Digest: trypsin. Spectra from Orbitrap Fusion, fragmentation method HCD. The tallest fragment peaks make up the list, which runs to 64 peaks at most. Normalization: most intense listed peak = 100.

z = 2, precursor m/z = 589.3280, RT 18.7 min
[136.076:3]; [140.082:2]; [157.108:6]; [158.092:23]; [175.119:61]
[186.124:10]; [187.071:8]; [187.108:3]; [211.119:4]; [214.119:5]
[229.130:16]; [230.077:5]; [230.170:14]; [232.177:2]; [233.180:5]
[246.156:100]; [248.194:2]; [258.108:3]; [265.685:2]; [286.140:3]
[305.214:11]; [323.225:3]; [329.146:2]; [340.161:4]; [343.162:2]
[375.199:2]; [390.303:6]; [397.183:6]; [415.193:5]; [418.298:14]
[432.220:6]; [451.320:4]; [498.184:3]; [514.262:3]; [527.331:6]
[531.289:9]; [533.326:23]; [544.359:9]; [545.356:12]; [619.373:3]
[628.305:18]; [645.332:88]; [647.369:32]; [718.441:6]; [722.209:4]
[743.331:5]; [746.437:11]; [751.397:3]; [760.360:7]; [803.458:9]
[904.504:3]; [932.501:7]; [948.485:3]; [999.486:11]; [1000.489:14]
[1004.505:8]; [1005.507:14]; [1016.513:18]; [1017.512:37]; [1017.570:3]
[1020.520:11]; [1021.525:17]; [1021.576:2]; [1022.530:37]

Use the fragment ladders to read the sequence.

A precursor at m/z 589.3280 with charge 2+ means a neutral mass of 1176.641 Da.

y series from the C-terminal end, starting value H2O + H+ (19.018):
y1 175.119: +156.101 = R
y2 246.156: +71.037 = A
y3 375.199: +129.043 = E
y4 432.220: +57.021 = G
y5 531.289: +99.069 = V
y6 645.332: +114.043 = N
y7 760.360: +115.028 = D
Remainder from the last y ion to MH+: 417.29 = L/I with the terminal +304.21

Reading from the N-terminal end, the b series starts at a proton (1.007):
b1 418.298: +417.291 = L/I with the terminal +304.21
b2 533.326: +115.028 = D
b3 647.369: +114.043 = N
b4 746.437: +99.068 = V
b5 803.458: +57.021 = G
b6 932.501: +129.043 = E
Last b ion to whole peptide (MH+, less water): 227.14 = tentatively A + R, or L/I + N, or Q + V, order unknown

Peptide matched to the spectrum: (tmtpro)-LDNVGEAR, computed mass 1176.642 Da. The masses do not tell L from I, so that choice is not read from the ladders.

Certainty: almost certain
Ions assigned:
246.156	y2+
645.332	y6+
175.119	y1+
647.369	b3+
533.326	b2+
158.092	y1-NH3+
628.305	y6-NH3+
229.130	y2-NH3+
418.298	b1+
305.214	whole tag
746.437	b4+
186.124	internal-NV-CO
803.458	b5+
531.289	y5+
187.071	internal-GE
760.360	y7+
932.501	b6+
390.303	a1+
432.220	y4+
718.441	a4+
157.108	y1-H2O+
214.119	internal-NV
743.331	y7-NH3+
415.193	y4-NH3+
230.077	internal-DN
904.504	a6+
619.373	a3+
286.140	internal-VGE
514.262	y5-NH3+
258.108	internal-GEA
329.146	internal-DNV
375.199	y3+